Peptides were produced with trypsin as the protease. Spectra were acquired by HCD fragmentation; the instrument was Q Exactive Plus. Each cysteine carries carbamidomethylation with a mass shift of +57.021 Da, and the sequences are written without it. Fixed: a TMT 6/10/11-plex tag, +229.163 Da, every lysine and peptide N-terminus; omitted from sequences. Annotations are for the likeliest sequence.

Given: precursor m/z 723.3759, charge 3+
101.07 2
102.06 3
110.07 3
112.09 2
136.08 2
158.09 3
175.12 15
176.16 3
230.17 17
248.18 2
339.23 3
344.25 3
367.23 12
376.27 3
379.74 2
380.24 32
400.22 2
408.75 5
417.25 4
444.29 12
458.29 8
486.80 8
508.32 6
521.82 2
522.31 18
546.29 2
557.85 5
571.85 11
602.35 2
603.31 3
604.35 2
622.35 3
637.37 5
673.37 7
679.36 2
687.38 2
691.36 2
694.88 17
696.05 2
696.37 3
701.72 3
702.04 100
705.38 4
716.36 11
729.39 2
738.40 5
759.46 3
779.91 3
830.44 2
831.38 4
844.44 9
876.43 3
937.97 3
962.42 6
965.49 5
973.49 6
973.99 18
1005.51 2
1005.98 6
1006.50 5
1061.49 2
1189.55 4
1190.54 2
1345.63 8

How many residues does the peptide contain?
16 residues.

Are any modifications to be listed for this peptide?
Yes - oxidation on M12.

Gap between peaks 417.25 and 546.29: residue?
Between the peaks lies a gap of 129.04, matching glutamate (E), for which the residue mass is 129.04.

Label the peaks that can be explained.
175.12 y1, 417.25 y3, 546.29 y4, 380.24 b3++, 408.75 b4++, 458.29 b5++, 486.80 b6++, 522.31 b7++, 571.85 b8++, 637.37 b9++, 694.88 b10++, 738.40 b11++, 876.43 b13++, 158.09 y1-NH3, 400.22 y3-NH3, 716.36 y6-CH4SO, 831.38 y7-CH4SO, 962.42 y8-CH4SO, 1061.49 y9-CH4SO, 1189.55 y11-CH4SO, 1345.63 y13-CH4SO, 729.39 b11-H2O++, 702.04 p-CH4SO+++, 102.06 immonium E, 112.09 immonium R-NH3, 230.17 cleaved tag

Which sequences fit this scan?
GKDGVGAVMDSM[Oxidation]ELER
Certainty: 98%

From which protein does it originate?
Elongation factor G, mitochondrial (GFM1, F1P0J0), residues 69 to 84 (shared; other genes: 1).

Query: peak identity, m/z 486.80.
That peak, m/z 486.80, is b6++: the first 6 residues (GKDGVG), charge 2+.